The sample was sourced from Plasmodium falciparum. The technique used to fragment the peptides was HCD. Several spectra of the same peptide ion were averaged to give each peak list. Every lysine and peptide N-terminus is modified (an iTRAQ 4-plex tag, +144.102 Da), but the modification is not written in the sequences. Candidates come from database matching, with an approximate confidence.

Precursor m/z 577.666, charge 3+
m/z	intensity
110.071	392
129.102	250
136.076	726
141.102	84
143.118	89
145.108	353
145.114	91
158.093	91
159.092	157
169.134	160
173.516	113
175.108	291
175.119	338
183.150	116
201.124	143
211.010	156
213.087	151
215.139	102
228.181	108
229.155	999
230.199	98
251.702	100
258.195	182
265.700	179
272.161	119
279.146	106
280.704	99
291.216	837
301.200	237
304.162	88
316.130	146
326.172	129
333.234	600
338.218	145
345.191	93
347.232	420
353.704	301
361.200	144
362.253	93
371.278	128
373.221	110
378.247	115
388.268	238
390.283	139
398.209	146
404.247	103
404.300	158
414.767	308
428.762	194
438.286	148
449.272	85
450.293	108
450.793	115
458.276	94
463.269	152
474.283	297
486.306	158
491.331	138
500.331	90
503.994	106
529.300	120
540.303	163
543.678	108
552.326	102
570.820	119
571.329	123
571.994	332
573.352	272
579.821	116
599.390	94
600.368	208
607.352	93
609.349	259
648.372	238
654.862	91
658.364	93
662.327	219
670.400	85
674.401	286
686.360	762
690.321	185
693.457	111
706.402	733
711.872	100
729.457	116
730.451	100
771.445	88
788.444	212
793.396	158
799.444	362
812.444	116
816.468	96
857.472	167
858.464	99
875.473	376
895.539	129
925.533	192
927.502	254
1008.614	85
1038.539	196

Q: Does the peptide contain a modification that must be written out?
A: No, none to report.

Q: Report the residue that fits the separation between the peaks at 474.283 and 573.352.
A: The observed gap, 99.069, agrees with the residue mass of valine (V), 99.068.

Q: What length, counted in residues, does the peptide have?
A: Its length is 11 residues.

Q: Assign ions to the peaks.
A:
136.076  immonium Y
347.232  b3(2+)
875.473  y7
145.108  cleaved tag
175.119  y1
571.994  precursor-NH3(3+)
474.283  y3
674.401  y5
573.352  y4
788.444  y6
1038.539  y8
428.762  b4(2+)
925.533  b5-H2O
265.700  b2(2+)
857.472  y7-H2O
159.092  immonium W
463.269  b5-H2O(2+)
361.200  y2
571.329  b7-H2O(2+) iso1
529.300  b6(2+)
570.820  b7-H2O(2+)
579.821  b7(2+)
693.457  b3
858.464  y7-H2O iso1
158.093  y1-NH3

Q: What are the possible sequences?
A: KLYYSNTVLWR - firm